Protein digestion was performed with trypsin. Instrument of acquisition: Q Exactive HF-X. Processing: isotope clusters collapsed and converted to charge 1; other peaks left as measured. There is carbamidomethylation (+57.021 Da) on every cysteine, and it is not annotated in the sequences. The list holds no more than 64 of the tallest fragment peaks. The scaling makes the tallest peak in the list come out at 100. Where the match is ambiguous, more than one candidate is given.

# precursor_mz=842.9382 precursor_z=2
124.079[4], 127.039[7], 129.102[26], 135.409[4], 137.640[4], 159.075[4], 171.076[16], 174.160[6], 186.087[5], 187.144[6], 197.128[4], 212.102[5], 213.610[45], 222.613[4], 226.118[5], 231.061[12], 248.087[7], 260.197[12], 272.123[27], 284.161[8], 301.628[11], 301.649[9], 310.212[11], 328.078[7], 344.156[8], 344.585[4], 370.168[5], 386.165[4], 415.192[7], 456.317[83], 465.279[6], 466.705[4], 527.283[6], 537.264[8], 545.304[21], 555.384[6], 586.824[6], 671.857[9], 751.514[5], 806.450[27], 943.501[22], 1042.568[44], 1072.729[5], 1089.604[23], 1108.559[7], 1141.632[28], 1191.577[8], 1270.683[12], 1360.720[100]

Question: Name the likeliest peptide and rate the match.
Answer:
  ASANAEVVNNCVPVLK | 99%

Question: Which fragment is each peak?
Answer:
129.10,y1-H2O
159.08,b2
212.10,b3-H2O
260.20,y2
310.21,internal PVL
344.16,b4
386.17,internal ANAE
415.19,b5
456.32,y4
555.38,y5
943.50,y8
1042.57,y9
1141.63,y10
1270.68,y11

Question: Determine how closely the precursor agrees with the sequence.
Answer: The computed m/z is 842.9380; the error is therefore +0.3 ppm.

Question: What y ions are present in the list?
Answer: y2, y4, y5, y8, y9, y10 and y11.

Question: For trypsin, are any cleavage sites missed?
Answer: Missed cleavages: none.

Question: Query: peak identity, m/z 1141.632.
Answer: m/z 1141.632 is identified as y10, representing the last 10 residues (VVNNCVPVLK), charge 1+.